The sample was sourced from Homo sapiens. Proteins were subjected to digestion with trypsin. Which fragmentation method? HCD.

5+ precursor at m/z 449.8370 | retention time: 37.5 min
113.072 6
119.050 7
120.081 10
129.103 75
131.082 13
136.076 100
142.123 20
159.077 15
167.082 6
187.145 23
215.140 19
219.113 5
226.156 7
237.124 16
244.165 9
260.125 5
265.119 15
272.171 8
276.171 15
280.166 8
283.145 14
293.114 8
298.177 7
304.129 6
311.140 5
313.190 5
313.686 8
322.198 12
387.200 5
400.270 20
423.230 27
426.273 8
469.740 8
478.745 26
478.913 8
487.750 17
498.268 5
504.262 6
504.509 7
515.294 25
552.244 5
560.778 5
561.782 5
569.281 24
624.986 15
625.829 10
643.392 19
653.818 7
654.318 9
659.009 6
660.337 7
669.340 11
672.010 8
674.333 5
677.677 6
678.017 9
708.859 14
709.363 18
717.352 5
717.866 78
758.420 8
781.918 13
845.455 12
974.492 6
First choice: ITGTYFKPSLYESDKDRPK [99%]
Chemical formula: C102H157N25O32; Monoisotopic mass: 2244.1426 Da; Matched intensity: 85%; Bond coverage: 14 of 18; From protein: Alsin (ALS2, Q96Q42); Residues: 1259-1277; Species: Homo sapiens; Precursor neutral mass: 2244.149 Da
Fragment annotation: 136.076 [immonium Y] | 717.866 [y12(2+)] | 129.103 [y1-H2O] | 423.230 [y7(2+)] | 478.745 [y8-H2O(2+)] | 515.294 [y4] | 569.281 [y9(2+)] | 187.145 [a2] | 400.270 [y3] | 215.140 [b2] | 643.392 [y5] | 709.363 [y12-NH3(2+)] | 487.750 [y8(2+)] | 237.124 [internal TY-CO] | 265.119 [internal TY] | 624.986 [y15(3+)] | 276.171 [internal FK] | 159.077 [internal TG] | 708.859 [y12-H2O(2+)] | 283.145 [internal YF-CO] | 131.082 [internal TG-CO] | 781.918 [y13(2+)] | 322.198 [y5(2+)] | 845.455 [y7] | 669.340 [y11(2+)] | 120.081 [immonium F] | 625.829 [y10(2+)] | 678.017 [y17(3+) M+1] | 244.165 [y2] | 478.913 [y12(3+)] | 293.114 [internal YE] | 280.166 [internal PSL-H2O] | 758.420 [y6] | 313.686 [y5-NH3(2+)] | 426.273 [internal KPSL] | 660.337 [y11-H2O(2+)] | 226.156 [y2-H2O] | 298.177 [internal PSL] | 677.677 [y17(3+)] | 974.492 [y8] | 498.268 [b9(2+)] | 313.190 [y5-H2O(2+)] | 260.125 [internal TGT] | 311.140 [internal YF]